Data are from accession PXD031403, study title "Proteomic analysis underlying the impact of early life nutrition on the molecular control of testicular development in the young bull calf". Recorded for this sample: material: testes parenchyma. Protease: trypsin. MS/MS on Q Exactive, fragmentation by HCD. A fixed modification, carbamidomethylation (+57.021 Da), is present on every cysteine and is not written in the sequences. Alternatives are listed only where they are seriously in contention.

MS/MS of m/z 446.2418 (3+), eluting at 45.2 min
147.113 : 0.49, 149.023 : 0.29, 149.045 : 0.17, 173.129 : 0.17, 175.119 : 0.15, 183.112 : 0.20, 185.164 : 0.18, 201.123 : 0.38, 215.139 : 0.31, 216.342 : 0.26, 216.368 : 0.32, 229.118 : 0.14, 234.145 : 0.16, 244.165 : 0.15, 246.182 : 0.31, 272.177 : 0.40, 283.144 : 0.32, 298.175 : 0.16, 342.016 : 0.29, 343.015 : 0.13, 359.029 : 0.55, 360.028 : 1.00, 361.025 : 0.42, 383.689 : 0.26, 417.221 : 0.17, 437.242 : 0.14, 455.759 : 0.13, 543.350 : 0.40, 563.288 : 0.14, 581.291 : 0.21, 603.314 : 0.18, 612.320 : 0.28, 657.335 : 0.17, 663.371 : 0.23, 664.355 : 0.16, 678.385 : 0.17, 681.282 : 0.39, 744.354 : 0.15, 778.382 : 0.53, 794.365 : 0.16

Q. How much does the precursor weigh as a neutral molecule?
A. Subtract 1.00728 from the m/z and multiply the result by 3: 1335.704 Da.

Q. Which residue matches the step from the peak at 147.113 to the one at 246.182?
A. The residue matching the gap of 99.069 is valine (V), residue mass 99.068.

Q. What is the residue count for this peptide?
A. Number of residues: 12.

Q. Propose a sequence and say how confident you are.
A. LEDHEGLPTVVK
Posterior probability: 0.99

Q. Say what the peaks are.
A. 147.11 is y1; 246.18 is y2; 173.13 is y3^2; 543.35 is y5; 272.18 is y5^2; 612.32 is y11^2; 681.28 is b6; 794.37 is b7; 603.31 is y11-H2O^2; 215.14 is a2; 298.18 is int(PTV)

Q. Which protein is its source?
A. Cysteine--tRNA ligase, cytoplasmic (CARS1, A0AAF6DLF4), residues 724 to 735.

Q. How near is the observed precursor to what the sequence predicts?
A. With a calculated m/z of 446.2418, the error comes to +0.1 ppm.

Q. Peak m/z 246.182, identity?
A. m/z 246.182 represents y2, namely the last 2 residues (VK), charge 1+.